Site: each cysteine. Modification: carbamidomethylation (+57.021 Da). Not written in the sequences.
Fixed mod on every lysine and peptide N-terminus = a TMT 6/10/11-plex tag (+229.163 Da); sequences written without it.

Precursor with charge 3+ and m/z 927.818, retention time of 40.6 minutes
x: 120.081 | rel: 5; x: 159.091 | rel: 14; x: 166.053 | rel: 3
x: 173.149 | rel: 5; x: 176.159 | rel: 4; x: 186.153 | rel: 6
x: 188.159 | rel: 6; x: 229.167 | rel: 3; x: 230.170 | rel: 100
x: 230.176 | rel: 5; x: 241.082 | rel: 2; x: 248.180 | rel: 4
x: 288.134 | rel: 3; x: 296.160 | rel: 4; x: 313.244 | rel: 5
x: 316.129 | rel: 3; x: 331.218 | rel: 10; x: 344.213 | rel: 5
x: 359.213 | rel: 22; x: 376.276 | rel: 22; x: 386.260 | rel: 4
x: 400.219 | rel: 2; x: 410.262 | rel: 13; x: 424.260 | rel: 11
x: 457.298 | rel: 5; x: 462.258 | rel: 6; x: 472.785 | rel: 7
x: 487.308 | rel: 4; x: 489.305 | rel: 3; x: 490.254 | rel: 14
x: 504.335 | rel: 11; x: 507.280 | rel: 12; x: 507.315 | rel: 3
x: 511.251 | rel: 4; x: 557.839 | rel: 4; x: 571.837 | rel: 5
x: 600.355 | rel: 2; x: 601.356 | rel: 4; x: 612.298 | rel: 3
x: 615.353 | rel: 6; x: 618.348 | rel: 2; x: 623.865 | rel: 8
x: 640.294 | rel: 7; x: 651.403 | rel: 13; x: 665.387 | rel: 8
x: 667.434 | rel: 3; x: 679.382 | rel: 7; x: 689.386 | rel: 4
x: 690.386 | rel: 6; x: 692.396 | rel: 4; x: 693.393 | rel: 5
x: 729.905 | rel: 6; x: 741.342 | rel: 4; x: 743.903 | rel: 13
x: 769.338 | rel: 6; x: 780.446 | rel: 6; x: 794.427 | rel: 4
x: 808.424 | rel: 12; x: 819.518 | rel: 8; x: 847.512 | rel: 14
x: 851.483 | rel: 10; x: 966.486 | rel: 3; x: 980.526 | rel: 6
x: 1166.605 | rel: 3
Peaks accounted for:
- 376.28: y1
- 504.34: y2
- 651.40: y3
- 780.45: y4
- 851.48: y5
- 980.53: y6
- 1166.61: y7
- 359.21: b1
- 490.25: b2
- 847.51: b3
- 424.26: b3^2
- 472.79: b4^2
- 571.84: b6^2
- 615.35: b7^2
- 679.38: b8^2
- 743.90: b9^2
- 808.42: b10^2
- 487.31: y2-NH3
- 331.22: a1
- 462.26: a2
- 819.52: a3
- 288.13: internal EW-CO
- 296.16: internal PPT
- 316.13: internal EW
- 489.31: internal MK
- 511.25: internal PPTSQ
- 640.29: internal PPTSQE
- 120.08: imm F
- 159.09: imm W
- 230.17: intact tag
Top hit: EMKPPTSQEEWEAEFQK
Match confidence: 99%
Calculated monoisotopic mass: 2780.4300 Da
Share of listed intensity explained: 68%
Bonds covered: 15 of 16
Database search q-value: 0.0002
Protein match: COX15 homolog, cytochrome c oxidase assembly protein (Yeast), isoform CRA_a (Cox15, A6JHD6)
Location: 111-127
Species: Rattus norvegicus
Measured neutral mass: 2780.432 Da

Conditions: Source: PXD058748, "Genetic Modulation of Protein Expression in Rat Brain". Sample source (organism): Rattus norvegicus. Proteolysis: trypsin. The fragmentation method was HCD, and the measurements were made on Orbitrap Fusion.